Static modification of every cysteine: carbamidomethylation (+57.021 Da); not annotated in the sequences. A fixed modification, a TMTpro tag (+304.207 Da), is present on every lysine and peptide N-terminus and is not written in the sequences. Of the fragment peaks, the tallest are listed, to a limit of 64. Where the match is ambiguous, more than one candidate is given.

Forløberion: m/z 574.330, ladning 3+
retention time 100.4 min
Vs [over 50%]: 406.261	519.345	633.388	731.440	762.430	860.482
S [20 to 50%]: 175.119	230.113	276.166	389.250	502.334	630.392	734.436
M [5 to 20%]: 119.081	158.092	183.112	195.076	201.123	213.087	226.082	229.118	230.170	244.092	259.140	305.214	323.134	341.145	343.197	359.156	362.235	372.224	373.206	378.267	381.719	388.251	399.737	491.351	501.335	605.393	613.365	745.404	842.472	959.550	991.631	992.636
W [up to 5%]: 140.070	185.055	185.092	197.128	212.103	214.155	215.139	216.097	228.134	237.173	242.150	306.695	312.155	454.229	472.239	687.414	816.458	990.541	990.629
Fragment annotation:
y1: 175.119
y2: 276.166
y3: 389.250
y4: 502.334
y5: 630.392
y6: 731.440
y7: 860.482
y8: 959.550
b1: 406.261
b2: 519.345
b3: 633.388
b4: 762.430
b6: 990.541
y1-NH3: 158.092
y2-NH3: 259.140
y3-NH3: 372.224
y5-NH3: 613.365
y5-H2O++: 306.695
y7-H2O: 842.472
b2-H2O: 501.335
b4-NH3: 745.404
a1: 378.267
a2: 491.351
a3: 605.393
a4: 734.436
internal-LT-H2O: 197.128
internal-EV-CO: 201.123
internal-TQ-H2O: 212.103
internal-QI-CO: 214.155
internal-LT: 215.139
internal-NE-CO: 216.097
internal-NE-H2O: 226.082
internal-IN: 228.134
internal-EV: 229.118
internal-TQ: 230.113
internal-QI: 242.150
internal-NE: 244.092
internal-ETQ-H2O: 341.145
internal-TQI: 343.197
internal-ETQ: 359.156
internal-ETQI: 472.239
whole tag: 305.214
Leading candidate: TINEVETQILTR (prob. 0.99)
Mods: only the fixed ones
Formula: C68[13C]7H130N18[15N]2O25
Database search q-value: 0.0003
Protein match: Alpha-actinin-2 (ACTN2, P35609)
Residues: 734-745
Protein's organism: Homo sapiens
Residues whose order the peaks leave open: none

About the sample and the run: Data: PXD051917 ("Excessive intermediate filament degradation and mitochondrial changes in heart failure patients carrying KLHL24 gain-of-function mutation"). Sample from Homo sapiens. Digestion protease: trypsin. Recorded with HCD fragmentation (instrument: Orbitrap Exploris 480).